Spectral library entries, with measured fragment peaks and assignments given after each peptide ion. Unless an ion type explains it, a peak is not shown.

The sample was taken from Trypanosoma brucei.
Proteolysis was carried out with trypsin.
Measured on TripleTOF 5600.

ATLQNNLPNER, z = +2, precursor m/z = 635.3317
173.094|45 (b2)
175.118|45 (y1)
242.148|90 (int(LQ))
243.109|30 (int(QN))
268.166|115 (b3-18)
304.161|35 (y2)
396.222|30 (b4-18)
414.231|55 (b4)
418.203|68 (y3)
483.738|50 (y8-18^2)
492.747|95 (y8^2)
497.243|30 (y4-18)
498.232|50 (y4-17)
511.254|30 (b5-17)
515.255|999 (y4)
549.288|145 (y9^2)
599.815|35 (y10^2)
625.295|65 (b6-17)
626.328|85 (prec-18^2)
626.818|149 (prec-17^2)
628.341|269 (y5)
642.312|75 (b6)
725.349|30 (y6-17)
738.383|169 (b7-17)
742.378|230 (y6)
755.407|145 (b7)
839.394|75 (y7-17)
856.425|647 (y7)
966.479|30 (y8-18)
967.453|125 (y8-17)
984.489|384 (y8)
1080.548|39 (y9-17)
1097.566|96 (y9)
Estimated probability: 0.99

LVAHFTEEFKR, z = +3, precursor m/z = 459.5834
110.072|18 (imm H)
175.120|12 (y1)
185.165|117 (a2)
209.103|58 (int(AH))
213.161|64 (b2)
257.141|13 (int(HF-28))
285.135|22 (int(HF))
303.215|19 (y2)
308.171|23 (int(VAH))
356.173|36 (int(AHF))
450.284|54 (y3)
561.320|14 (y4-18)
579.324|47 (y4)
708.369|48 (y5)
798.417|17 (b7)
809.415|121 (y6)
927.458|21 (b8)
938.471|32 (y7-18)
956.487|209 (y7)
1075.541|18 (y8-18)
1093.543|113 (y8)
1146.572|19 (y9-18)
1164.585|416 (y9)
1263.649|115 (y10)
1376.740|999 (prec)
Estimated probability: 0.99

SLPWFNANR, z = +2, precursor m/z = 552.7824
173.128|108 (a2)
201.123|46 (b2)
256.144|112 (int(PW-28))
284.140|135 (int(PW))
289.162|11 (y2)
360.198|20 (y3)
431.208|18 (int(PWF))
444.212|18 (y7-17^2)
452.726|999 (y7^2)
474.241|93 (y4)
604.285|16 (y5-17)
621.310|461 (y5)
790.363|11 (y6-17)
807.389|296 (y6)
887.414|15 (y7-17)
904.442|558 (y7)
1104.564|108 (prec)
Estimated probability: 0.99